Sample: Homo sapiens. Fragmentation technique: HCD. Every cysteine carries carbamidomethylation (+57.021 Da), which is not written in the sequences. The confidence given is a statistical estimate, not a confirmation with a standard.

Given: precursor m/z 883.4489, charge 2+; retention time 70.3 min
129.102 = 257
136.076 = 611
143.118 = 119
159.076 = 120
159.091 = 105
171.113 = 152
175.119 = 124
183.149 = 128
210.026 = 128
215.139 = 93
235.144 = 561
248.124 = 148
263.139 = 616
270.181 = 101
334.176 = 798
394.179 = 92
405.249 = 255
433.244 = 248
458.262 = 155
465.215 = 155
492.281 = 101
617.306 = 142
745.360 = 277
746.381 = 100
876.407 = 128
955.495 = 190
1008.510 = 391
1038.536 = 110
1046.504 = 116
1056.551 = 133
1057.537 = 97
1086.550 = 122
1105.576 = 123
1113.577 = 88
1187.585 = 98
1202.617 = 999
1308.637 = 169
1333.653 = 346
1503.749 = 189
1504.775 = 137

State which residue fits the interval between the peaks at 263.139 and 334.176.
A difference of 71.037 is observed; it matches alanine (A), residue mass 71.037.

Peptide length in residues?
It has 17 residues.

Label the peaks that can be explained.
* 248.124 = y3+
* 458.262 = y5+
* 1008.510 = y10+
* 1202.617 = y12+
* 1333.653 = y13+
* 1503.749 = y15+
* 263.139 = b2+
* 334.176 = b3+
* 433.244 = b4+
* 1308.637 = b12+
* 235.144 = a2+
* 405.249 = a4+
* 143.118 = VA-CO internal
* 159.076 = TG internal
* 171.113 = VA internal
* 215.139 = LT internal
* 270.181 = VAV internal
* 617.306 = PPHIGD internal
* 136.076 = imm. Y

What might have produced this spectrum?
- YVAVMPPHIGDQPLTGA 0.99